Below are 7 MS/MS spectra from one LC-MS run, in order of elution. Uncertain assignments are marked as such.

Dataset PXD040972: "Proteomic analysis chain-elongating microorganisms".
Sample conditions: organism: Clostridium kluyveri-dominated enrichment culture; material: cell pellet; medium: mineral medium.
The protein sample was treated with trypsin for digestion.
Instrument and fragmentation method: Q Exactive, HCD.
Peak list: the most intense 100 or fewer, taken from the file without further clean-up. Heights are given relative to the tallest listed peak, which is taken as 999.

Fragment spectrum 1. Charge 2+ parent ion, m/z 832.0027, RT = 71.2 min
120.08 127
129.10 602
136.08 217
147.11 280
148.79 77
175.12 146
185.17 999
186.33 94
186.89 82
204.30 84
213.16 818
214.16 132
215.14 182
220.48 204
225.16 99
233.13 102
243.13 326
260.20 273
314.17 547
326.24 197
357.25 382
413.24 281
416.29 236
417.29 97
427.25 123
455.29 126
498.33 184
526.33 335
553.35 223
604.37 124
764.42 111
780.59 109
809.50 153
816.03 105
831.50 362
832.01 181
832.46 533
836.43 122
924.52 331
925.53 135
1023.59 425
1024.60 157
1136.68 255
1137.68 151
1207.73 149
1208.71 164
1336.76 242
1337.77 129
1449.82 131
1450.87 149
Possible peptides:
- LVLEALVDKQHGVIK picked at isotope +1 0.99
Mods: none
Chemical formula: C76H132N20O21
Theoretical neutral mass: 1660.9876 Da
Neutral mass: 1661.991 Da (M+1 peak)
Fragment matches:
  147.11 y1
  260.20 y2
  416.29 y4
  553.35 y5
  809.50 y7
  924.52 y8
  1023.59 y9
  1136.68 y10
  1207.73 y11
  604.37 y11^2
  1336.76 y12
  1449.82 y13
  213.16 b2
  326.24 b3
  455.29 b4
  526.33 b5
  129.10 y1-H2O
  185.17 a2
  498.33 a5
  831.50 precursor^2
  215.14 internal LE-CO
  243.13 internal LE
  314.17 internal LEA
  413.24 internal VLEA
  427.25 internal LEAL
  214.16 b2 isotope
  417.29 y4 isotope
  832.01 precursor^2 isotope
  925.53 y8 isotope
  1024.60 y9 isotope
  1137.68 y10 isotope
  1337.77 y12 isotope

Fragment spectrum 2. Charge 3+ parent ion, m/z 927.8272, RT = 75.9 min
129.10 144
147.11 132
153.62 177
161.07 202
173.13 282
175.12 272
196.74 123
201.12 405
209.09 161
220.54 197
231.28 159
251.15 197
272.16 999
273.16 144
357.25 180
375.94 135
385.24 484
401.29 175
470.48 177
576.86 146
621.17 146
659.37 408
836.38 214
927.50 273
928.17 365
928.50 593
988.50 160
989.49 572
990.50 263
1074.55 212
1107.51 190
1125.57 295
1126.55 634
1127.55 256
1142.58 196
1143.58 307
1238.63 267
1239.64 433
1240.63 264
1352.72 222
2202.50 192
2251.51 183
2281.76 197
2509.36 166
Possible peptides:
- SLALLHNQGSGHTLIIHSQN(deam)EEIIR 0.90
Mods: deamidation on N20
Chemical formula: C120H197N37O39
Theoretical neutral mass: 2780.4569 Da
Precursor mass error: +1.0 ppm
Neutral mass: 2780.460 Da
Fragment matches:
  175.12 y1
  401.29 y3
  659.37 y5
  989.49 y8
  1126.55 y9
  1239.64 y10
  1352.72 y11
  1142.58 y20^2
  201.12 b2
  272.16 b3
  385.24 b4
  1238.63 b23-H2O^2
  173.13 a2
  357.25 a4
  251.15 internal LH
  273.16 b3 isotope
  990.50 y8 isotope
  1240.63 y10 isotope

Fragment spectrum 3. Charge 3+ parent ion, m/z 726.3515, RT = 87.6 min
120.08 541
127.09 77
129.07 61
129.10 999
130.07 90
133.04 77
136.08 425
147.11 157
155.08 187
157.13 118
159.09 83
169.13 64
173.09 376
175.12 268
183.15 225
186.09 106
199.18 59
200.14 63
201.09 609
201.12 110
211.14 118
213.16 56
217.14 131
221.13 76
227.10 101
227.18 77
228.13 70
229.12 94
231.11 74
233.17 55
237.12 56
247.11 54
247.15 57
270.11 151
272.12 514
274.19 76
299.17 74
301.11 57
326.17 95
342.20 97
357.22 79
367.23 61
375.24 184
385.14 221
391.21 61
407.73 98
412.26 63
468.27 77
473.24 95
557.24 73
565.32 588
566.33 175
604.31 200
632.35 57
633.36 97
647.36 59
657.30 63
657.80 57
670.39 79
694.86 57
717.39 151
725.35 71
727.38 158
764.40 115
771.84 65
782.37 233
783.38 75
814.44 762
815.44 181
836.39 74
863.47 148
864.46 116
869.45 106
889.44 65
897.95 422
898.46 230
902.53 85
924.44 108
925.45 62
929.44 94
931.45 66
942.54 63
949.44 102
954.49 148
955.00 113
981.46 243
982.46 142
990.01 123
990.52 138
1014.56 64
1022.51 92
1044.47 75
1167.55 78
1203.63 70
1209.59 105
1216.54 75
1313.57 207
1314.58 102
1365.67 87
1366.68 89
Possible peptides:
- KYDLLMVPGDDFGC(cam)PGHVR picked at isotope +1 0.99
Mods: carbamidomethylation on C14
Chemical formula: C96H146N26O28S2
Theoretical neutral mass: 2175.0241 Da
Neutral mass: 2176.033 Da (M+1 peak)
Fragment matches:
  175.12 y1
  274.19 y2
  468.27 y4
  565.32 y5
  782.37 y7
  929.44 y8
  1044.47 y9
  1313.57 y12
  633.36 b5
  764.40 b6
  863.47 b7
  270.11 internal PGD
  342.20 internal DLL
  385.14 internal PGDD
  391.21 internal PGHV
  473.24 internal DLLM
  120.08 imm. F
  133.04 imm. C(cam)
  136.08 imm. Y
  566.33 y5 isotope
  783.38 y7 isotope
  1314.58 y12 isotope

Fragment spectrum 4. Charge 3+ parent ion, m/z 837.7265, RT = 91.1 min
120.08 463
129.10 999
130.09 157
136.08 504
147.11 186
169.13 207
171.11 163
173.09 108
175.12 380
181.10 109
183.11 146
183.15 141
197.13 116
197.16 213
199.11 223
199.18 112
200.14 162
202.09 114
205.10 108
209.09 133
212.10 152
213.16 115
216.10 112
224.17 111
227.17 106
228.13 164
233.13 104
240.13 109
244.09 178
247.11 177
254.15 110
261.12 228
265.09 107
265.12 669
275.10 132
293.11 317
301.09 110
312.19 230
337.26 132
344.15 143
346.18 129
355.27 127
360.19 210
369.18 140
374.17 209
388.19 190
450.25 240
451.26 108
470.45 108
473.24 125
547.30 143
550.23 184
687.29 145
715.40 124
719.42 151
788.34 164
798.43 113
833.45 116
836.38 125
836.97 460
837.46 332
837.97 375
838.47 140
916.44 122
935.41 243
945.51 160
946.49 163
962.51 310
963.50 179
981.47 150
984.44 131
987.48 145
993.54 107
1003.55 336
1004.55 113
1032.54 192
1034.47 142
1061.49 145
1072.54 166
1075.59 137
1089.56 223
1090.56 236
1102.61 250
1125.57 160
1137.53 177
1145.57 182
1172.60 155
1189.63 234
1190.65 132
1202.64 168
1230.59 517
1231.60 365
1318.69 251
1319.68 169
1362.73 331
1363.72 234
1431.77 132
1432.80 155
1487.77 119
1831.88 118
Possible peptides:
- EYLMNTYNHLPVVFTHGEGC(cam)K picked at isotope +2 0.55
- EYLMN(deam)TYNHLPVVFTHGEGC(cam)K picked at isotope +1 0.20
- EYLMNTYN(deam)HLPVVFTHGEGC(cam)K picked at isotope +1 0.15
Neutral mass: 2510.158 Da (M+2 peak)
Fragment matches, assuming the first:
  147.11 y1
  247.11 y4^2
  550.23 y5
  687.29 y6
  344.15 y6^2
  788.34 y7
  935.41 y8
  1034.47 y9
  1230.59 y11
  293.11 b2
  129.10 y1-H2O
  130.09 y1-NH3
  275.10 b2-H2O
  388.19 b3-H2O
  265.12 a2
  244.09 internal GEG
  120.08 imm. F
  136.08 imm. Y
  1231.60 y11 isotope

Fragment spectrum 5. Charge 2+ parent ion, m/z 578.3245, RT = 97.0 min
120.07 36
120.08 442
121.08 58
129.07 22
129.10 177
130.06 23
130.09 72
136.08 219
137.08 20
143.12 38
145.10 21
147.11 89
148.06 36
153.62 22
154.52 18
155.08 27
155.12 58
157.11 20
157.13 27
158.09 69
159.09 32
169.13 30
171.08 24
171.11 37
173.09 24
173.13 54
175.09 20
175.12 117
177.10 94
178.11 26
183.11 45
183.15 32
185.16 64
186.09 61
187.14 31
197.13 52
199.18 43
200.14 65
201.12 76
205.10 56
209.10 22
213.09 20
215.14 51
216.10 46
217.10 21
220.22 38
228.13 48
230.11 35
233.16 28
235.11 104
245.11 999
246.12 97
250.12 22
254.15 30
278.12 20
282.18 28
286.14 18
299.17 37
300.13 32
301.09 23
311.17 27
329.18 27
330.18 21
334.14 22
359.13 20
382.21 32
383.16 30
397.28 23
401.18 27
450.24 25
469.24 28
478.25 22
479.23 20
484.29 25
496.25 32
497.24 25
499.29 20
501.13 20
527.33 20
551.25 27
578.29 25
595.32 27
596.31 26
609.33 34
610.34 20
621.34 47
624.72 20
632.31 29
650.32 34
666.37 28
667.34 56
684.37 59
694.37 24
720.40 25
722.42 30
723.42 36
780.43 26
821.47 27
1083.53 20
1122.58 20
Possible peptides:
- NANTLVAIIPE picked at isotope +1 0.99
Mods: none
Chemical formula: C51H87N13O17
Theoretical neutral mass: 1153.6343 Da
Neutral mass: 1154.634 Da (M+1 peak)
Fragment matches:
  148.06 y1
  245.11 y2
  186.09 b2
  300.13 b3
  401.18 b4
  684.37 b7
  496.25 b5-H2O
  497.24 b5-NH3
  595.32 b6-H2O
  596.31 b6-NH3
  667.34 b7-NH3
  780.43 b8-NH3
  158.09 a2
  311.17 internal NTL-H2O
  329.18 internal NTL
  397.28 internal LVAI
  246.12 y2 isotope

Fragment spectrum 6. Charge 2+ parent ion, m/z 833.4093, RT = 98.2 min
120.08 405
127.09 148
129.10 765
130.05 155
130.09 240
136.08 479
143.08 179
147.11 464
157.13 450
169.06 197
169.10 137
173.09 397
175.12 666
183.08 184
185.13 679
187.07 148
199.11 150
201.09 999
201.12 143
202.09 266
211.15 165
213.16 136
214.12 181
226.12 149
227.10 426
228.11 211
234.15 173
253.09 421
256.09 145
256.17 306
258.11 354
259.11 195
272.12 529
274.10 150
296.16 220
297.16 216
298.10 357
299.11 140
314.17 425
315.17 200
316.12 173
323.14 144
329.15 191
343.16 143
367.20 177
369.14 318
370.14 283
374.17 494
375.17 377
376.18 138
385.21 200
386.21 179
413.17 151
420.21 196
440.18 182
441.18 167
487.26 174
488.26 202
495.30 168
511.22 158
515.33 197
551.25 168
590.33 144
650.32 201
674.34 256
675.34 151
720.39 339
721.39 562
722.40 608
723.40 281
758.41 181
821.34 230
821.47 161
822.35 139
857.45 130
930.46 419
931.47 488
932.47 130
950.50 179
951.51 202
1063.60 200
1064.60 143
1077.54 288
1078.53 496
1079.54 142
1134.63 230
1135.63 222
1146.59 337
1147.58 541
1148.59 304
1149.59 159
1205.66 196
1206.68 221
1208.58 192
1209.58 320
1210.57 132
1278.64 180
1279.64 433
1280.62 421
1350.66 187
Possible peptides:
- ALAEAMFGDENNLIR picked at isotope +2 0.99
Mods: none
Chemical formula: C71H114N20O24S
Theoretical neutral mass: 1662.8036 Da
Neutral mass: 1664.804 Da (M+2 peak)
Fragment matches:
  175.12 y1
  515.33 y4
  758.41 y6
  930.46 y8
  1077.54 y9
  1208.58 y10
  185.13 b2
  256.17 b3
  385.21 b4
  367.20 b4-H2O
  157.13 a2
  120.08 imm. F
  931.47 y8 isotope
  932.47 y8 2nd isotope
  1078.53 y9 isotope
  1079.54 y9 2nd isotope
  1209.58 y10 isotope

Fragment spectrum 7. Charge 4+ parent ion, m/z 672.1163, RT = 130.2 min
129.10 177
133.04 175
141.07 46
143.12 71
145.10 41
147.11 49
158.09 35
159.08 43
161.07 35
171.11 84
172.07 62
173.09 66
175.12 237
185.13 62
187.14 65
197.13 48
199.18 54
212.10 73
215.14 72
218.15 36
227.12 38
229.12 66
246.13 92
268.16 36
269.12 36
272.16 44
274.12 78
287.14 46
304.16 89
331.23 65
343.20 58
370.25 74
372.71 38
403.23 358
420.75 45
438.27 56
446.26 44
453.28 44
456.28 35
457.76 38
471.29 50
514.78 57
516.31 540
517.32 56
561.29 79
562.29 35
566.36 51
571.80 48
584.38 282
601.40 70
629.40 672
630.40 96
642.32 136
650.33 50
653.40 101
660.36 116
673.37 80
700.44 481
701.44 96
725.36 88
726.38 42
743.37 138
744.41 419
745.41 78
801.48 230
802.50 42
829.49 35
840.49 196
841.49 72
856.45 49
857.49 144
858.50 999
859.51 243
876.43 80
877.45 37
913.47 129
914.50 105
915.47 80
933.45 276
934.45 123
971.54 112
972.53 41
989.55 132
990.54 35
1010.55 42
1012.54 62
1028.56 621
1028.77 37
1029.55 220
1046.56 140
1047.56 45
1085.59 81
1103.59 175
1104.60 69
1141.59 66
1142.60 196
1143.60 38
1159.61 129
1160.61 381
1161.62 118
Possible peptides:
- GRELADTLGVELTAVLLGSEVDDLAK picked at isotope +1 0.99
Mods: none
Chemical formula: C116H198N30O42
Theoretical neutral mass: 2683.4280 Da
Neutral mass: 2684.436 Da (M+1 peak)
Fragment matches:
  147.11 y1
  218.15 y2
  331.23 y3
  446.26 y4
  561.29 y5
  660.36 y6
  876.43 y8
  933.45 y9
  1046.56 y10
  1159.61 y11
  971.54 y19^2
  642.32 b6
  743.37 b7
  856.45 b8
  913.47 b9
  1012.54 b10
  1141.59 b11
  129.10 y1-H2O
  1142.60 y11-NH3
  571.80 y11-NH3^2
  725.36 b7-H2O
  562.29 y5 isotope
  934.45 y9 isotope
  1047.56 y10 isotope
  1143.60 y11-NH3 isotope
  1160.61 y11 isotope
  1161.62 y11 2nd isotope